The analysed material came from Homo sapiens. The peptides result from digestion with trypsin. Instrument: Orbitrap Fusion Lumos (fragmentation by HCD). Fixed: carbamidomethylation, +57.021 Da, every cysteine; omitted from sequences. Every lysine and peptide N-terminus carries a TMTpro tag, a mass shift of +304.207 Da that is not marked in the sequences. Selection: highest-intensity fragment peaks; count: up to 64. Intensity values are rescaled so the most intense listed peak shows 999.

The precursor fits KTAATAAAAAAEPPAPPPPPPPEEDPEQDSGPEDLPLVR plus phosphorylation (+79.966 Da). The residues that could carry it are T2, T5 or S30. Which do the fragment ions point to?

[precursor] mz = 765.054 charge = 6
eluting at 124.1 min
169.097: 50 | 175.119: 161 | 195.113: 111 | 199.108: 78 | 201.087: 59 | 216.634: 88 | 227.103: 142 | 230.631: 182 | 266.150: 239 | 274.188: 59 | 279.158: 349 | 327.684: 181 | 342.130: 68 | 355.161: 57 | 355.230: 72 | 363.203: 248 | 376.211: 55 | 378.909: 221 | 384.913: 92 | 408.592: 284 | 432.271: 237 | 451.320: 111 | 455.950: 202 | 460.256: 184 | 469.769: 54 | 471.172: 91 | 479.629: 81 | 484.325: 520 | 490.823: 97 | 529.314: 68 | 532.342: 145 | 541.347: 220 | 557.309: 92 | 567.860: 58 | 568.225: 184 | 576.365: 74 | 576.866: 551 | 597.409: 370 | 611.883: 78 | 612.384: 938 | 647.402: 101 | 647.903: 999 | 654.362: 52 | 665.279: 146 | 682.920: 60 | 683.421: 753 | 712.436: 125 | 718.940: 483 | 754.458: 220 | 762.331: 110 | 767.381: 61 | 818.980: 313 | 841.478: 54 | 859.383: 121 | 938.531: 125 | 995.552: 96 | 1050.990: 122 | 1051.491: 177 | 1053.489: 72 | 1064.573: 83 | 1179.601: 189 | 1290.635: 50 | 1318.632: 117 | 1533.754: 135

Assigned site S30: KTAATAAAAAAEPPAPPPPPPPEEDPEQDS(ph)GPEDLPLVR. The ion evidence from b7++ at 612.384, b8++ at 647.903 and b9++ at 683.421 matches a modified S30 and not a modification on T5. Ion(s) b7++ at 612.384, b8++ at 647.903 and b9++ at 683.421: match for S30, no match for T2.

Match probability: 99%
Assignments: 175.119: y1, 274.188: y2, 484.325: y4, 597.409: y5, 712.436: y6, 841.478: y7, 938.531: y8, 469.769: y8++, 995.552: y9, 490.823: b4++, 541.347: b5++, 576.866: b6++, 612.384: b7++, 647.903: b8++, 683.421: b9++, 718.940: b10++, 754.458: b11++, 818.980: b12++, 1064.573: y10-H3PO4, 1179.601: y11-H3PO4, 1533.754: y14-H3PO4, 767.381: y14-H3PO4++, 1050.990: y19-H3PO4++, 532.342: b5-H2O++, 567.860: b6-H2O++, 169.097: internal-PA, 195.113: internal-PP, 199.108: internal-EP-CO, 201.087: internal-AE, 227.103: internal-EP, 266.150: internal-PPA, 342.130: internal-EDP, 355.161: internal-PEQ, 363.203: internal-PPAP, 460.256: internal-PPAPP, 471.172: internal-PEED, 557.309: internal-PPAPPP, 568.225: internal-PPEED, 665.279: internal-PPPEED, 1051.491: y19-H3PO4++ isotope